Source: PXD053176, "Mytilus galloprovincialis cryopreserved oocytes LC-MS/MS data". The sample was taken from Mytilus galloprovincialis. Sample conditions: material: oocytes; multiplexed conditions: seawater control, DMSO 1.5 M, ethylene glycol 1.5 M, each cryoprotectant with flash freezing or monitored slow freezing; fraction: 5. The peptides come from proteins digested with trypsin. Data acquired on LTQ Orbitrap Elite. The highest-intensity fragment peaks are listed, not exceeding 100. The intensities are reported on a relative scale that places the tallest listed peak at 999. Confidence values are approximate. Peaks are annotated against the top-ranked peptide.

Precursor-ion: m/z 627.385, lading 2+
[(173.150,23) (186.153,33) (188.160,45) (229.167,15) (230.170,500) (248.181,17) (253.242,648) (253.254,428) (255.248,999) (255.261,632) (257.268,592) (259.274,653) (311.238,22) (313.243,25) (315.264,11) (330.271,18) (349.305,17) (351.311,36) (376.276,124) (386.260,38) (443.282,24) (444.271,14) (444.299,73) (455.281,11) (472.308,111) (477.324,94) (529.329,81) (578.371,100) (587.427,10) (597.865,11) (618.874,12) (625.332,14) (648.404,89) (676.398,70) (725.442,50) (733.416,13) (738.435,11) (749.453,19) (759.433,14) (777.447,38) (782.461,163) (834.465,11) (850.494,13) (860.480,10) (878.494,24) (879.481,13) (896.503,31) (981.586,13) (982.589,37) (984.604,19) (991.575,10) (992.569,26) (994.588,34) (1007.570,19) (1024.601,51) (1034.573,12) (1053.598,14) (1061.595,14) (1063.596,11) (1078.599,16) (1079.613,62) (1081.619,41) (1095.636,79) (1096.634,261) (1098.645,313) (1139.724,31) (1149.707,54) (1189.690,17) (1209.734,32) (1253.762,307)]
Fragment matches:
- 376.276: y1
- 477.324: y2
- 578.371: y3
- 725.442: y4
- 782.461: y5
- 1139.724: y6
- 472.308: b2
- 529.329: b3
- 676.398: b4
- 777.447: b5
- 878.494: b6
- 455.281: b2-NH3
- 759.433: b5-H2O
- 860.480: b6-H2O
- 648.404: a4
- 749.453: a5
- 850.494: a6
- 618.874: p-NH3++
- 1253.762: p
- 230.170: tag ion
Rank 1: NK[+229.1629]GFTTK[+229.1629]
Probability correct: 90%
Mods: a TMT 6/10/11-plex tag on K2 and a TMT 6/10/11-plex tag on K7; Chemical formula: C51[13C]8H98N12[15N]2O15; Monoisotopic mass: 1252.7545 Da; Explained intensity: 25%; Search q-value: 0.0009; Measured neutral mass: 1252.755 Da; Order not shown by the fragments: none